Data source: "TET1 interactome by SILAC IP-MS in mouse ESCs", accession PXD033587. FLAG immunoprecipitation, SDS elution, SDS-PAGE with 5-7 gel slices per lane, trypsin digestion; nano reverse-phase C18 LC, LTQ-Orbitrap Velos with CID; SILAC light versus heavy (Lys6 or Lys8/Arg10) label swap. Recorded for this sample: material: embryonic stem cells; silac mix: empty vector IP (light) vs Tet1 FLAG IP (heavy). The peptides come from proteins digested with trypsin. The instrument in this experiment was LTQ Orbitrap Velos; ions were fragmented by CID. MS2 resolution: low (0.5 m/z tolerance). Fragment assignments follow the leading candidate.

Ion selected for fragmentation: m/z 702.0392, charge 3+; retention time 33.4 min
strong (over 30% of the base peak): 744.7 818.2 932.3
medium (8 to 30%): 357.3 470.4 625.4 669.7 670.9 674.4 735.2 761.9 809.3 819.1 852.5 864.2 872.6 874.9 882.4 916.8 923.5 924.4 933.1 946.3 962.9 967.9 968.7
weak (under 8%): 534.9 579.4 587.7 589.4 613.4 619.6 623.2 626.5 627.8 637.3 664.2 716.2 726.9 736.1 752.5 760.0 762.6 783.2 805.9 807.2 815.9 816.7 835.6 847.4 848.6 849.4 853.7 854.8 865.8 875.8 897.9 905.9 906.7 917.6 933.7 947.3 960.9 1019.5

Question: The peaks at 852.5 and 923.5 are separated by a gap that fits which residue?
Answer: That is a gap of 71.0, so it matches alanine (A) (residue mass 71.0).

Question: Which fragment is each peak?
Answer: 637.3 = y5, 852.5 = y7 +NT, 923.5 = y8 +A, 744.7 = y13^2, 818.2 = y14^2 +F, 874.9 = y15^2 +L, 932.3 = y16^2 +D, 967.9 = y17^2 +A, 357.3 = b3 +(cam)-LAD, 470.4 = b4 +L, 674.4 = b6 +FG, 534.9 = b9^2 +WAH, 815.9 = b14^2, 872.6 = b15^2 +I, 853.7 = y7 isotope, 924.4 = y8 isotope

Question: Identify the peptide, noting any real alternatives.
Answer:
#1 (cam)-LADLFGWAHLANTYISVR (confidence 0.85)